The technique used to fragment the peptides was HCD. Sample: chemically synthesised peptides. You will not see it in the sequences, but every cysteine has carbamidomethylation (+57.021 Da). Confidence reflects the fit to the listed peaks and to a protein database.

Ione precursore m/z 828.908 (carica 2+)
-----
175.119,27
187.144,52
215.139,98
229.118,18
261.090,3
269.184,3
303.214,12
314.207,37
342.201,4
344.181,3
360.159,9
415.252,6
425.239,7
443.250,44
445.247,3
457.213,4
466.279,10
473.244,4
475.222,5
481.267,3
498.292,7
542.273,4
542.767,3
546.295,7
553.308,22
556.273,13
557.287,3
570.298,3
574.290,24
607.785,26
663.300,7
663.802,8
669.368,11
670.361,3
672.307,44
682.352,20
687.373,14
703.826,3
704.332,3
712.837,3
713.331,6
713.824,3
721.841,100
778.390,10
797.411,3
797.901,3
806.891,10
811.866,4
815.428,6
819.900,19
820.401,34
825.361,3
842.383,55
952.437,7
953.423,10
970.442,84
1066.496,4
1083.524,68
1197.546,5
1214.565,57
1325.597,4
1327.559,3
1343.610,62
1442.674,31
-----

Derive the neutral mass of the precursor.
The calculation (m/z − 1.00728) × 2 returns 1655.801 Da.

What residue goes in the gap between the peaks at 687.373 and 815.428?
They sit 128.055 apart, and that matches glutamine (Q) (residue mass 128.059).

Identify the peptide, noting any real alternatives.
TLVEMLQCESYKR
Estimated probability: 0.99

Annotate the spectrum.
y11++ 721.84
b2 215.14
y7 970.44
y8 1083.52
y10 1343.61
y9 1214.57
y6 842.38
a2 187.14
y10++ 672.31
b4 443.25
b3 314.21
precursor-NH3++ 820.40
y11 1442.67
y1 175.12
y9++ 607.79
b5 574.29
y4 553.31
y5 682.35
precursor-H2O++ 819.90
VE internal 229.12
b6 687.37
y2 303.21
b6-H2O 669.37
y3 466.28
y12++ 778.39
VEM internal 360.16
y10-H2O++ iso1 663.80
y7-H2O 952.44
b4-H2O 425.24
a5 546.30
y10-H2O++ 663.30
y11-NH3++ 713.33
b7 815.43
a4 415.25
y9-NH3 1197.55
LVEM internal 473.24
y10-H2O 1325.60
y8-NH3 1066.50
LVE internal 342.20
y6-NH3 825.36
EM internal 261.09
y11-H2O++ 712.84

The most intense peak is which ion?
m/z 721.841 = y11++; the last 11 residues (VEMLQCESYKR), charge 2+.

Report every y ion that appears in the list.
y1, y2, y3, y4, y5, y6, y7, y8, y9, y10, y11 and y12.